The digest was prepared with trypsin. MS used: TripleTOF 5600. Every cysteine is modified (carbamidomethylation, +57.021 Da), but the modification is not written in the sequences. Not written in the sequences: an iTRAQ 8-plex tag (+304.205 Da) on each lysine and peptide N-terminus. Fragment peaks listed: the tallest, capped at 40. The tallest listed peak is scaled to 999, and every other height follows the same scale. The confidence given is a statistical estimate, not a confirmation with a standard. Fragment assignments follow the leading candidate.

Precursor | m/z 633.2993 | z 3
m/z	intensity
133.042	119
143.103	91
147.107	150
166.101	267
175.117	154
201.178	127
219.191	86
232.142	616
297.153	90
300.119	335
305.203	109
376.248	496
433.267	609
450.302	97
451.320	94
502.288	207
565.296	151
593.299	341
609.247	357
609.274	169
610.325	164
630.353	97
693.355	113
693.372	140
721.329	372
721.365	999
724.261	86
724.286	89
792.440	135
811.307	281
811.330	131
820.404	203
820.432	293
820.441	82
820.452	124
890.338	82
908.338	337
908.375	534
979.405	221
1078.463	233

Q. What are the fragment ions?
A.
y1	175.117
y2	232.142
y5	609.247
y6	724.286
y7	811.307
y8	908.375
y9	979.405
y10	1078.463
b1	376.248
b2	433.267
b3	593.299
b4	721.365
b5	820.432
y8-H2O	890.338
a3	565.296
internal PSD	300.119
imm(C(cam))	133.042

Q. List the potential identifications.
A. AGCQVVAPSDMMDGR [near certain]

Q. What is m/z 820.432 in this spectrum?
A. m/z 820.432 is identified as b5, representing the first 5 residues (AGCQV), charge 1+.